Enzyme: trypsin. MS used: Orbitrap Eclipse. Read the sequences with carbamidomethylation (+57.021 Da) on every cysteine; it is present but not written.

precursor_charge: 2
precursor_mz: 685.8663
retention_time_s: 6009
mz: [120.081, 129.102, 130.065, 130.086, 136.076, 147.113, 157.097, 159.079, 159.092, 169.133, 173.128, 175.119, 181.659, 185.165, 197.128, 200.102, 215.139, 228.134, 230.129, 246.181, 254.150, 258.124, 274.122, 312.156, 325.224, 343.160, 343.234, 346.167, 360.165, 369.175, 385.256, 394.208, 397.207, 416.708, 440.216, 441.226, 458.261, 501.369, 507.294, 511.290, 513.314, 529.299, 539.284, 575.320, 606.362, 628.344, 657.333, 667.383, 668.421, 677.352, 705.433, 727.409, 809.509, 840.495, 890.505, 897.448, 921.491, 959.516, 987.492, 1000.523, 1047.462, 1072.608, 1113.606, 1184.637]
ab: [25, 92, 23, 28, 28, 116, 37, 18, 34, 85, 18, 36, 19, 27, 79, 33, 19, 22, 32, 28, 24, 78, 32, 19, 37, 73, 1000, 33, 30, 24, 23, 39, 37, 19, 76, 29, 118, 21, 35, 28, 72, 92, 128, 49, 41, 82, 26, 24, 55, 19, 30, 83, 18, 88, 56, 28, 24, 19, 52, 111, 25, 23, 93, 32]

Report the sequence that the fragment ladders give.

For precursor m/z 685.8663 and charge 2+: neutral mass 1369.718 Da.

y ions read from the C-terminal end; the starting point is water plus a proton (19.018):
y1 175.119: +156.101 = R
y3 385.256: +210.137 = perhaps L/I + P (order unknown)
y ion 513.314: +128.058 = perhaps Q, or A + G (order unknown)
y ion 628.344: +115.030 = D
y ion 727.409: +99.065 = V
y ion 840.495: +113.086 = L/I
y ion 1000.523: +160.028 = C(+57.02)
y ion 1113.606: +113.083 = L/I
y ion 1184.637: +71.031 = A
The gap from the last y ion to the whole peptide (MH+) is 186.09, which corresponds to W

Result: WALCLVD[128.058][210.137]R, incomplete where a mass is shown. Read L as L or I.

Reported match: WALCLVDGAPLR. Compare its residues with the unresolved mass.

Gap 128.058 -> GA (128.059)
Gap 210.137 -> PL (210.137)
Total: 1369.718 Da calculated, 1369.718 Da from the precursor.

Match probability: 99%
Fragment matches: 159.09 immonium W; 175.12 y1; 230.13 a2; 258.12 b2; 343.16 int VDGA; 385.26 y3; 513.31 y5; 628.34 y6; 677.35 prec-NH3^2+; 727.41 y7; 840.50 y8; 1000.52 y9; 1113.61 y10; 1184.64 y11